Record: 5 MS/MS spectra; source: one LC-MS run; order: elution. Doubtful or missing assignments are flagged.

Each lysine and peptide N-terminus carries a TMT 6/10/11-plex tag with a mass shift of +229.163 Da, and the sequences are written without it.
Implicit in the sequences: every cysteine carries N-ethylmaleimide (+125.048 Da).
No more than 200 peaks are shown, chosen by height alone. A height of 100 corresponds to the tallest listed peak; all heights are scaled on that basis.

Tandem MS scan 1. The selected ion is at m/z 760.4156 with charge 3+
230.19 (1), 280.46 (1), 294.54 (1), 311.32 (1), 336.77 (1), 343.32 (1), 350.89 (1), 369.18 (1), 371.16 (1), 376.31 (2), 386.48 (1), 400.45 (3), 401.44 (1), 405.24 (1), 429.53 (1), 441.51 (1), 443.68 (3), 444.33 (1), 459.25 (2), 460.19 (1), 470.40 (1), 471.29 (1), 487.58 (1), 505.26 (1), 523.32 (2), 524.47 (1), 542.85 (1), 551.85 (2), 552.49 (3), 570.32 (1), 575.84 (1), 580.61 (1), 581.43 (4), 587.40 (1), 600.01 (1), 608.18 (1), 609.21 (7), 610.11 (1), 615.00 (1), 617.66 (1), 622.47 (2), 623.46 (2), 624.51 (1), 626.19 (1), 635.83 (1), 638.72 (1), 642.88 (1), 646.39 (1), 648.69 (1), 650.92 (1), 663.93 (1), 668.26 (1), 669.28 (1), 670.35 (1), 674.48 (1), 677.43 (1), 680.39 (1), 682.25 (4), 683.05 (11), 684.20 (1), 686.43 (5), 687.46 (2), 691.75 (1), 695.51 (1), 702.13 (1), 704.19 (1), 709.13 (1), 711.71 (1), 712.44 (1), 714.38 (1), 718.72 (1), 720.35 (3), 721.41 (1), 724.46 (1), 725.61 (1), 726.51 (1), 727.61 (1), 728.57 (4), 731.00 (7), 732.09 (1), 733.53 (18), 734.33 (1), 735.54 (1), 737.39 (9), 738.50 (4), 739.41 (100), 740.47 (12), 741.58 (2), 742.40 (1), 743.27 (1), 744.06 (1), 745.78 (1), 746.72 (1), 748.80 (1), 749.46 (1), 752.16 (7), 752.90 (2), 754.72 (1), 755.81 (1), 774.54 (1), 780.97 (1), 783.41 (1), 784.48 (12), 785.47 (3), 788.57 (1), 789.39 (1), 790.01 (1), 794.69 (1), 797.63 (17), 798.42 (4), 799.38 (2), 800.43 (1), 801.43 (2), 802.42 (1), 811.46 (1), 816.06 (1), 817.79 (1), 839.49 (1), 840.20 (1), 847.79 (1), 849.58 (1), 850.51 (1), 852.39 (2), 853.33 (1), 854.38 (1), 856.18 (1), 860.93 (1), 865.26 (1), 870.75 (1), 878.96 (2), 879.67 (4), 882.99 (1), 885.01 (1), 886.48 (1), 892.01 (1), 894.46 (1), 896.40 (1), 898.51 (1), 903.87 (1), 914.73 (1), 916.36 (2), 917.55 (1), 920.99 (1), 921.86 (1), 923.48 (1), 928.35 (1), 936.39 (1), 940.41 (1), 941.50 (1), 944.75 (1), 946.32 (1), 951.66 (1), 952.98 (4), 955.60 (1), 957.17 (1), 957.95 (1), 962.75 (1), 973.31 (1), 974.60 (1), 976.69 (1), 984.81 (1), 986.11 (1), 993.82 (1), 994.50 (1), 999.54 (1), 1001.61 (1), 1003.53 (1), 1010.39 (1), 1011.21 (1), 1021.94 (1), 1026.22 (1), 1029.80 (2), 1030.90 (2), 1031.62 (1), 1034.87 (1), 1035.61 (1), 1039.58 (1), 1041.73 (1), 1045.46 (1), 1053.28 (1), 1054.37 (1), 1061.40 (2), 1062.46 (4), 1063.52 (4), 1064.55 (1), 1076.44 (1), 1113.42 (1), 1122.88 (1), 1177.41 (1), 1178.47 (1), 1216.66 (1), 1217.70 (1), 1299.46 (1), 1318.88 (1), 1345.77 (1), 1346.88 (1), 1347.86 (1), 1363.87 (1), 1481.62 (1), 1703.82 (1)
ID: KLVSSENFDDYM[+15.9949]K [99%]
Taxon: Mus musculus; Order taken from the database: K1-V3, S5-N7, F8-D9
Peak annotations: 376.31 (y1) | 400.45 (b3²⁺) | 443.68 (b4²⁺) | 523.32 (y2) | 524.47 (y2 iso1) | 609.21 (b7²⁺) | 686.43 (y3) | 687.46 (y3 iso1) | 731.00 (b9-H2O²⁺) | 784.48 (y4-NH3) | 785.47 (y4-NH3 iso1) | 797.63 (b10²⁺) | 801.43 (y4) | 802.42 (y4 iso1) | 878.96 (b11²⁺) | 1063.52 (y6) | 1064.55 (y6 iso1)

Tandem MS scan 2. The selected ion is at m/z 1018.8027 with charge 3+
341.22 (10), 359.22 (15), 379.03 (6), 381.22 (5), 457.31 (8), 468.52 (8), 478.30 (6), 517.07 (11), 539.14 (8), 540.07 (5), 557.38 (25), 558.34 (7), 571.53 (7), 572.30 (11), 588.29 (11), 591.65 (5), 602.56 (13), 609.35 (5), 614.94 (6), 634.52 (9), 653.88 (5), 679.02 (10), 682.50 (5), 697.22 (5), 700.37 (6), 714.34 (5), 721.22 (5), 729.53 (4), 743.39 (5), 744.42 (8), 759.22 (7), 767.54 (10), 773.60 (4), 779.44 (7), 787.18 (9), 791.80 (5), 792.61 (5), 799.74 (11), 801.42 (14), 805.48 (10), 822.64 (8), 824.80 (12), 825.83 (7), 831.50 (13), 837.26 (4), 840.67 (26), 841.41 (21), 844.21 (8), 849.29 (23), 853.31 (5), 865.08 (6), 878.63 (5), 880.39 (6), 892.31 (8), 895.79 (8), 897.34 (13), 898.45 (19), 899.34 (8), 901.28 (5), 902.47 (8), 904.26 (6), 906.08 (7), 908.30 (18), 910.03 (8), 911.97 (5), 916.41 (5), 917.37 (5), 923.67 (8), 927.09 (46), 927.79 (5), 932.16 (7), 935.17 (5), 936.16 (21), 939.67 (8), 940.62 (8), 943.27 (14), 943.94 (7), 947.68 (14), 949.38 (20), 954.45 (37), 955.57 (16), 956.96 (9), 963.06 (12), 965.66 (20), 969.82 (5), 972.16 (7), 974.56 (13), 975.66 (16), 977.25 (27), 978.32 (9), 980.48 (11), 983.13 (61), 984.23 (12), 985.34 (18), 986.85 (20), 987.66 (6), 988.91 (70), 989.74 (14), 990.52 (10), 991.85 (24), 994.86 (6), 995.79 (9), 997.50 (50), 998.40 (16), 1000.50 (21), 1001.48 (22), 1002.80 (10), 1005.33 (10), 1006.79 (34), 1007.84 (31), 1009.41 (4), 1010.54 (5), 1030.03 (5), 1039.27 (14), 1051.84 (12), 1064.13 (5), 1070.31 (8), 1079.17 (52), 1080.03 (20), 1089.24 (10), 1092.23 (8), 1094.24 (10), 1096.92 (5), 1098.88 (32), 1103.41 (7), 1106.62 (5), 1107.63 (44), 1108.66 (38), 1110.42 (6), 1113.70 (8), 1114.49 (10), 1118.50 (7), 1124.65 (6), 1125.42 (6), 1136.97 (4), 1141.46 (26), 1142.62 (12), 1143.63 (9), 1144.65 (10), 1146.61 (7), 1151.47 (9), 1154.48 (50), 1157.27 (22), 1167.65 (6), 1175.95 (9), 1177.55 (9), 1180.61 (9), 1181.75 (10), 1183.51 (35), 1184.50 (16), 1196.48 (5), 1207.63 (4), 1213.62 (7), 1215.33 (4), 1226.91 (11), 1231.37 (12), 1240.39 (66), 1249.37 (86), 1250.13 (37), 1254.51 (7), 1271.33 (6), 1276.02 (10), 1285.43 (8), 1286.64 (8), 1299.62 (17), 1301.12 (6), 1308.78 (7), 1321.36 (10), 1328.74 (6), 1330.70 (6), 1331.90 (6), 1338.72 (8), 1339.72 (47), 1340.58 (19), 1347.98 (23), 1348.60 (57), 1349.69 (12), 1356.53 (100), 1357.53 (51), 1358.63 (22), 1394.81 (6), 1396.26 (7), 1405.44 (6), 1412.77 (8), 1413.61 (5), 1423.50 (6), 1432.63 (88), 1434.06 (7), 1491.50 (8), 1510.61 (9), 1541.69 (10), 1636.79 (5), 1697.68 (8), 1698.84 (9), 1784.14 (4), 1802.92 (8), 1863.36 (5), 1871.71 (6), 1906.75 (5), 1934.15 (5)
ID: ATDAPCCSGAPSTGTAGQTGPGEPTPATA selected as M+1 [90%]
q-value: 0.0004; Taxon: Mus musculus; Order taken from the database: A1-A4, P5-C7, S8-G9, P11-T13, G17-T19, G22-E23, P24-T25, P26-A27, T28-A29
Peak annotations: 359.22 (y4) | 557.38 (y6) | 558.34 (y6 iso1) | 588.29 (b4) | 743.39 (y8) | 897.34 (y10) | 927.09 (b16-H2O²⁺) | 936.16 (b16²⁺) | 980.48 (y11-H2O) | 1079.17 (b19²⁺) | 1107.63 (b20²⁺) | 1141.46 (b7) | 1142.62 (b7 iso1) | 1183.51 (y13) | 1249.37 (b23²⁺) | 1254.51 (y14) | 1285.43 (b9) | 1347.98 (b25²⁺) | 1356.53 (b10) | 1357.53 (b10 iso1) | 1412.77 (y16) | 1413.61 (y16 iso1) | 1432.63 (b27²⁺) | 1697.68 (y19) | 1698.84 (b14)

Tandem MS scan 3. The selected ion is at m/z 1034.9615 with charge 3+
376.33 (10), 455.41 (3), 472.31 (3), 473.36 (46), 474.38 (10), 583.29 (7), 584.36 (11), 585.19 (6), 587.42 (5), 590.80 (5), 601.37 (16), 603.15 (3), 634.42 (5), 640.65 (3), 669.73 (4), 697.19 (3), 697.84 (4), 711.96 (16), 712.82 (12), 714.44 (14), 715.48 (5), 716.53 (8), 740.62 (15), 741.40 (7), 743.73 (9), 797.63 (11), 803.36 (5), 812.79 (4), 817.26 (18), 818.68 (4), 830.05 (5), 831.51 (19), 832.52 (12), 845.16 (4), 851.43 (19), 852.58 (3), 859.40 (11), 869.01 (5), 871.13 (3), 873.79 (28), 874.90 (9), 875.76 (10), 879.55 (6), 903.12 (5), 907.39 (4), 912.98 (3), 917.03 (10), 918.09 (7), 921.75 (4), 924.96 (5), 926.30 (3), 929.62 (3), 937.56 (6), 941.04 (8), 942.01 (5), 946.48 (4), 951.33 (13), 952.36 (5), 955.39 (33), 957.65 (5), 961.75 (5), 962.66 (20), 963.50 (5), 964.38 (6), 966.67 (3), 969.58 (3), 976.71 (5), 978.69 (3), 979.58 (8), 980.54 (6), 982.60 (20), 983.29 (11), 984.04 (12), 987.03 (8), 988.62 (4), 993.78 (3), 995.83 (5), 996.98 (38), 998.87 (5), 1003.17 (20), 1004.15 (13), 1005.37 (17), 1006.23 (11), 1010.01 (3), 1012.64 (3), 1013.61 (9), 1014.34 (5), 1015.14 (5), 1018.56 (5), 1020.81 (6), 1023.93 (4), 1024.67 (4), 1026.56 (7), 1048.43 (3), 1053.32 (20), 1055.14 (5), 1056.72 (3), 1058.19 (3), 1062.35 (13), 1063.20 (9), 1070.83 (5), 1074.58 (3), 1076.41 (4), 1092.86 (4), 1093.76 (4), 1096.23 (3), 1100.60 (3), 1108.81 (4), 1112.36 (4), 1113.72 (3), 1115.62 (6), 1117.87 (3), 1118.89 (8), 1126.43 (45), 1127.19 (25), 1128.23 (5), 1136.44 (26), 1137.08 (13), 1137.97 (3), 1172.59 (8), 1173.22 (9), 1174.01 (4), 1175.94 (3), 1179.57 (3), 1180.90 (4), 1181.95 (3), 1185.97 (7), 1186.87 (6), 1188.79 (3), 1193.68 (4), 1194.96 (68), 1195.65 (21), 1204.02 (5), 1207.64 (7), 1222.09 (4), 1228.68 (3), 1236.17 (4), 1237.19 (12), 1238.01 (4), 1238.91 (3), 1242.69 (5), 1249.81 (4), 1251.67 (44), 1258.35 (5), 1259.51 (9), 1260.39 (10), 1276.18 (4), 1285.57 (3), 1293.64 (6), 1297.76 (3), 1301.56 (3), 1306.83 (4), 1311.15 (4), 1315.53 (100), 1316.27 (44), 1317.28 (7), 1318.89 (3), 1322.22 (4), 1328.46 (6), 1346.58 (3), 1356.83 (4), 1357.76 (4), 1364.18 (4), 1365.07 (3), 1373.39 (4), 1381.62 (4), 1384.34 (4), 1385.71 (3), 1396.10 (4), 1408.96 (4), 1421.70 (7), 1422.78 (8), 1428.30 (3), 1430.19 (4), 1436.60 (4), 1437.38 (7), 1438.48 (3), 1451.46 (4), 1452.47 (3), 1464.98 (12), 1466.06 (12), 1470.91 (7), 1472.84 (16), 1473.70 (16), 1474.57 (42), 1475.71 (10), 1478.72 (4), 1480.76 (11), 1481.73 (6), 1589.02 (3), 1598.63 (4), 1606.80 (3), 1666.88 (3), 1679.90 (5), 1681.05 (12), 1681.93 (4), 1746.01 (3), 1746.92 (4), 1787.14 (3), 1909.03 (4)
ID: KEDFSKPIIYTLQHIQPK selected as M+1 [95%]
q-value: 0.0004; Taxon: Mus musculus; Order taken from the database: S5-K6, P7-I8, T11-L12
Peak annotations: 376.33 (y1) | 473.36 (y2) | 474.38 (y2 iso1) | 584.36 (y3-NH3) | 587.42 (b1) | 601.37 (y3) | 711.96 (b6²⁺) | 714.44 (y4) | 715.48 (y4 iso1) | 716.53 (b2) | 817.26 (b8²⁺) | 831.51 (b3) | 832.52 (b3 iso1) | 851.43 (y5) | 852.58 (y5 iso1) | 873.79 (b9²⁺) | 955.39 (b10²⁺) | 962.66 (y6-NH3) | 963.50 (y6-NH3 iso1) | 978.69 (b4) | 979.58 (y6) | 980.54 (y6 iso1) | 996.98 (b11-H2O²⁺ or b11-NH3²⁺) | 1053.32 (b12-H2O²⁺) | 1062.35 (b12²⁺) | 1126.43 (b13²⁺) | 1136.44 (y15²⁺) | 1194.96 (b14²⁺) | 1251.67 (b15²⁺) | 1315.53 (b16²⁺) | 1356.83 (y9) | 1357.76 (y9 iso1) | 1422.78 (b6) | 1746.01 (b9)

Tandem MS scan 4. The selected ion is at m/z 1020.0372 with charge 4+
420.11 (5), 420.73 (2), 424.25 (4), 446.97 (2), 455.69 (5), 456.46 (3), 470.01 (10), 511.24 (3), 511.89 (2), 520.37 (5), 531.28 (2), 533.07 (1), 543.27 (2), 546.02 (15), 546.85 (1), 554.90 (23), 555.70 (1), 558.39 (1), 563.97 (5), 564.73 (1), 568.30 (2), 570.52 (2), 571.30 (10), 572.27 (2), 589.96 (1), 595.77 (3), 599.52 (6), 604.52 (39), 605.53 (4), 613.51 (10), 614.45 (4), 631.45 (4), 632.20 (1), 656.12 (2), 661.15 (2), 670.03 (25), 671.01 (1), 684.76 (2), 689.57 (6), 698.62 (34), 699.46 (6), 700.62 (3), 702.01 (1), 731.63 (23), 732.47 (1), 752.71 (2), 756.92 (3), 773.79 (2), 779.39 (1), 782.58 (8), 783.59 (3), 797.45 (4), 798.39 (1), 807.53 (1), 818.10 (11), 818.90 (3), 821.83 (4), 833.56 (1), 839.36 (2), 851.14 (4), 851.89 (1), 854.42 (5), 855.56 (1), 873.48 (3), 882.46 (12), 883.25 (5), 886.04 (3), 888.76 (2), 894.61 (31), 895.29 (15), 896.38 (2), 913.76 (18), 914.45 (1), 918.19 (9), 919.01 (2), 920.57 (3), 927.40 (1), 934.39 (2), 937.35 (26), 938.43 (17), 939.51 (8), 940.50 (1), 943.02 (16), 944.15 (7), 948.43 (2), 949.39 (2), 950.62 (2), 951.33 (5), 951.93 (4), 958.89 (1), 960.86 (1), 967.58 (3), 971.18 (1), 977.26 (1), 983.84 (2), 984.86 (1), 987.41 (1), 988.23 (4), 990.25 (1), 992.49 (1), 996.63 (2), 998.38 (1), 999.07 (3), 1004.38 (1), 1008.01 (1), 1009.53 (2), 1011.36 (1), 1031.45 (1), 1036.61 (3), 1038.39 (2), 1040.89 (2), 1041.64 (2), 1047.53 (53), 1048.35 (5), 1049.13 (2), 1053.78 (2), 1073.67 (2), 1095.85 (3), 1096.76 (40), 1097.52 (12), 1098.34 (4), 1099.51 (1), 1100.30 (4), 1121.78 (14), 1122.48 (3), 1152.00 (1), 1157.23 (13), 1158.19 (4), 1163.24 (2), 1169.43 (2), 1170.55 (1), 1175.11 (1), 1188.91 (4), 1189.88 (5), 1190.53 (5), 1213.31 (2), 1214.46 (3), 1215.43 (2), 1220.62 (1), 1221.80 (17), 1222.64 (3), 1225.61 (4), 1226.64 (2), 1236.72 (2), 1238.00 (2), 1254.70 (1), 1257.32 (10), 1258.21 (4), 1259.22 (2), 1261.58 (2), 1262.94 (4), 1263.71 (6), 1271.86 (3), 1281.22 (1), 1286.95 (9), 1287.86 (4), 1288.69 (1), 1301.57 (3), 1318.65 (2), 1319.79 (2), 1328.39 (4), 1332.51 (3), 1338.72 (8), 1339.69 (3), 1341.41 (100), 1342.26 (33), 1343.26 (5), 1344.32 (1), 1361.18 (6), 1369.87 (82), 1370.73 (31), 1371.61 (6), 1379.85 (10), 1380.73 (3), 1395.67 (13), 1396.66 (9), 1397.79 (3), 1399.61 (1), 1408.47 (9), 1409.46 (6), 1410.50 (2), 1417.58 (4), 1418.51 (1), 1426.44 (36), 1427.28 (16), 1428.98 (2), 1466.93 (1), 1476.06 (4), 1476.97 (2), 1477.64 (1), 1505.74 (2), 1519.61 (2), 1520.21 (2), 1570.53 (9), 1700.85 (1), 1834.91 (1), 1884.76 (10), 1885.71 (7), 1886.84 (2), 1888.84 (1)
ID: GHFPNGVTSVLGPAAEAKPSPVGEGPQVPSNMAFDR selected as M+1 [99%]
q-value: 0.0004; Taxon: Mus musculus; Order taken from the database: G1-H2, P4-V7, T8-V10, P13-A14, P19-V22, G23-E24, P26-V28, P29-R36
Peak annotations: 424.25 (b2) | 470.01 (b7²⁺) | 571.30 (b3) | 572.27 (b3 iso1) | 613.51 (b10²⁺) | 670.03 (b11²⁺) | 698.62 (b12²⁺) | 731.63 (b18³⁺) | 782.58 (b14²⁺ or b5) | 818.10 (b15²⁺) | 882.46 (b16²⁺) | 894.61 (y24³⁺ or y17²⁺) | 913.76 (y25³⁺) | 918.19 (b17²⁺) | 937.35 (y8) | 943.02 (y18²⁺) | 1047.53 (b28³⁺) | 1096.76 (b18²⁺) | 1121.78 (y19²⁺) | 1157.23 (y20²⁺) | 1221.80 (y21²⁺) | 1225.61 (b10) | 1226.64 (b10 iso1) | 1257.32 (y22²⁺) | 1261.58 (y11) | 1286.95 (b22²⁺) | 1318.65 (y12) | 1319.79 (y12 iso1) | 1338.72 (b11) | 1339.69 (b11 iso1) | 1341.41 (y24²⁺) | 1369.87 (y25²⁺) | 1379.85 (b24²⁺) | 1395.67 (b12) | 1396.66 (b12 iso1) | 1408.47 (b25²⁺) | 1426.44 (y26²⁺) | 1570.53 (b28²⁺) | 1884.76 (y18) | 1885.71 (y18 iso1)

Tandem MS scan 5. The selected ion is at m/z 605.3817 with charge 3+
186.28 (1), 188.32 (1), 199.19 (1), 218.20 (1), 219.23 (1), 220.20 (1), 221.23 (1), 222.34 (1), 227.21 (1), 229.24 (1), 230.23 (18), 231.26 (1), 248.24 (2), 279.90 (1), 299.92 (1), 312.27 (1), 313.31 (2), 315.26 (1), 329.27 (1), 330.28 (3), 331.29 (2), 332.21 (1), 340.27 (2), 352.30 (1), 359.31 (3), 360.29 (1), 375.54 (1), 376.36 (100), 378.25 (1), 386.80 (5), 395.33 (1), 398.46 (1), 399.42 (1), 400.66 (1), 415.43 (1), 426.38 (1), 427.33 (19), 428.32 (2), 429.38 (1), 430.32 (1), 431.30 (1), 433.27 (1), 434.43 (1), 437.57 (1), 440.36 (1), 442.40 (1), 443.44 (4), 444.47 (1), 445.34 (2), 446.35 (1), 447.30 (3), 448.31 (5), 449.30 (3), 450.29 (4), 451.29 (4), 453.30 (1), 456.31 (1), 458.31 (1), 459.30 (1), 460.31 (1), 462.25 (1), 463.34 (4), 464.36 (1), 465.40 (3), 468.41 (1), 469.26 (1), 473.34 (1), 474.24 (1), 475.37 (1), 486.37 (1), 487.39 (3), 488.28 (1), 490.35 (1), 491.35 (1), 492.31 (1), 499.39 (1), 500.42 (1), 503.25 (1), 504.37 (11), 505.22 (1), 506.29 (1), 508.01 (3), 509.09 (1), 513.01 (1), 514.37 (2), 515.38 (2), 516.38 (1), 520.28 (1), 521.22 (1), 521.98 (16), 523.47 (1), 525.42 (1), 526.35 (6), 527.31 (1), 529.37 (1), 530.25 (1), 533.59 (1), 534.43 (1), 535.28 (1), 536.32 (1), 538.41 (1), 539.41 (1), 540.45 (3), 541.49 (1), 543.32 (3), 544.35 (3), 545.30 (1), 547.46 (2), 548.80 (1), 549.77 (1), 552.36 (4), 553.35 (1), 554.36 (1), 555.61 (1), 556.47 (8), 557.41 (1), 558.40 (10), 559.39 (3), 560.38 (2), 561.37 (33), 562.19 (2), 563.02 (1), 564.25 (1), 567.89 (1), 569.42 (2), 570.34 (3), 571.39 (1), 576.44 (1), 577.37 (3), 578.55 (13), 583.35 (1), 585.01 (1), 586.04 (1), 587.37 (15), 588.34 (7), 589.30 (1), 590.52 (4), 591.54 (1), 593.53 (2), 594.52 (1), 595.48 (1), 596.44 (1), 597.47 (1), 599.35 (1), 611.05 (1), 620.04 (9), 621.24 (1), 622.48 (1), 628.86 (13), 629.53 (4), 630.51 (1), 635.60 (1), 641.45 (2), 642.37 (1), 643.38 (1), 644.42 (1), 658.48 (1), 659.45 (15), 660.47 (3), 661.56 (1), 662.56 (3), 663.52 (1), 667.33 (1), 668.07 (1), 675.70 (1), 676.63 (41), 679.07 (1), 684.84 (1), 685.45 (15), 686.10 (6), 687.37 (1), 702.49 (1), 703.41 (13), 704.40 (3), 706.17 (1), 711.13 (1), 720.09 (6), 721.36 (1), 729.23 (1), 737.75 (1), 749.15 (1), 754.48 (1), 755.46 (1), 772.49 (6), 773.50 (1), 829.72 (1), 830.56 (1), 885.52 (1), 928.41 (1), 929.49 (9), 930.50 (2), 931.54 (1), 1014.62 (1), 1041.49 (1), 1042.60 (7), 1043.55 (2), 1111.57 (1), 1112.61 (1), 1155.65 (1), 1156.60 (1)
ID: no reliable match

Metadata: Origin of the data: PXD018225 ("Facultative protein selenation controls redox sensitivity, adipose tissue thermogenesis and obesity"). Sampled organism(s): Mus musculus. The peptides come from proteins digested with trypsin. Instrument: LTQ Orbitrap Velos; fragmentation: CID. Expect fragment mass errors of up to 0.5 m/z.